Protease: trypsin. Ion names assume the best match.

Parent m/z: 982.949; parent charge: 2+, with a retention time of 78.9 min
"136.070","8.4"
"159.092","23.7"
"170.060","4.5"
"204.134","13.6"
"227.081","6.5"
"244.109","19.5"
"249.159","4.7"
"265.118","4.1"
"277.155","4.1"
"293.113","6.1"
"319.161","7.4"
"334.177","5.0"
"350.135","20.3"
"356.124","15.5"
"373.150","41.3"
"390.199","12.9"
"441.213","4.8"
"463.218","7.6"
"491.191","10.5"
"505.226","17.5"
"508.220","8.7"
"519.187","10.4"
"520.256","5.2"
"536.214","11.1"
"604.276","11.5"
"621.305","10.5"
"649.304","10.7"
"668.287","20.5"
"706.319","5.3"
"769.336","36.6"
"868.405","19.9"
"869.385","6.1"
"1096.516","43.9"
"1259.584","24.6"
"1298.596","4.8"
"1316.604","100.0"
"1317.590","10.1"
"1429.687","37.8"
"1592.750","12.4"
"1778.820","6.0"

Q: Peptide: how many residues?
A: The peptide has 17 residues.

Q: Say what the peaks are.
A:
  204.134 y2
  319.161 y3
  390.199 y4
  505.226 y5
  668.287 y6
  769.336 y7
  868.405 y8
  1096.516 y10
  1259.584 y11
  1316.604 y12
  1429.687 y13
  1592.750 y14
  1778.820 y16
  244.109 b2
  373.150 b3
  536.214 b4
  649.304 b5
  706.319 b6
  869.385 b7
  1298.596 y12-H2O
  508.220 a4
  621.305 a5
  249.159 int YL-CO
  265.118 int TY
  277.155 int YL
  293.113 int EY
  334.177 int YLG
  350.135 int GEY
  463.218 int GEYL
  159.092 imm(W)

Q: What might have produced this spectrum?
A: WGEYLGYIDVTYDADGK (very strong)

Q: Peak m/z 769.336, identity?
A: m/z 769.336 is labelled y7, which refers to the last 7 residues (TYDADGK), charge 1+.